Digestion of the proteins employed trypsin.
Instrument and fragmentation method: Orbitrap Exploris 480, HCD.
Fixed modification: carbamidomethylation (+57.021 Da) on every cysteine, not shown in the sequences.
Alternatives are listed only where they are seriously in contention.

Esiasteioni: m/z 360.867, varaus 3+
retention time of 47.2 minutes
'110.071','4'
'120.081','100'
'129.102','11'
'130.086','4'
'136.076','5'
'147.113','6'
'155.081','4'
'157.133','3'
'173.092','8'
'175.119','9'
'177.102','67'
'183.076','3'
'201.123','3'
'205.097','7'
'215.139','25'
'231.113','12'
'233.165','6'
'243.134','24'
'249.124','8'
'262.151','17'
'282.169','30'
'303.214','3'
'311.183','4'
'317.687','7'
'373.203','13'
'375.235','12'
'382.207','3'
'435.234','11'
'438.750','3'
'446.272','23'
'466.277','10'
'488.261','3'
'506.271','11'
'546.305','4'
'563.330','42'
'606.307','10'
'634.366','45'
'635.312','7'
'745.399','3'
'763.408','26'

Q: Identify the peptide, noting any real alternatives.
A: GFIEAPYRK
Confidence in the match: 0.99

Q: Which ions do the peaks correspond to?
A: immonium F 120.081, y1-H2O 129.102, y1-NH3 130.086, immonium Y 136.076, y1 147.113, a2 177.102, b2 205.097, int IE-CO 215.139, int IE 243.134, y4++ 282.169, y2 303.214, y5++ 317.687, y6-H2O++ 373.203, y6++ 382.207, y7++ 438.750, y3 466.277, int APYR 488.261, y4-NH3 546.305, y4 563.330, y5 634.366, y6-H2O 745.399, y6 763.408

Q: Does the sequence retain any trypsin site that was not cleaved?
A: It contains 1, located after R8.

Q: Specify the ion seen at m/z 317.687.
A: What appears at m/z 317.687 is y5++, namely the last 5 residues (APYRK), charge 2+.

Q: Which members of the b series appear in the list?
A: b2.

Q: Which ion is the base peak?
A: m/z 120.081 is due to immonium F, that is, the immonium ion of phenylalanine.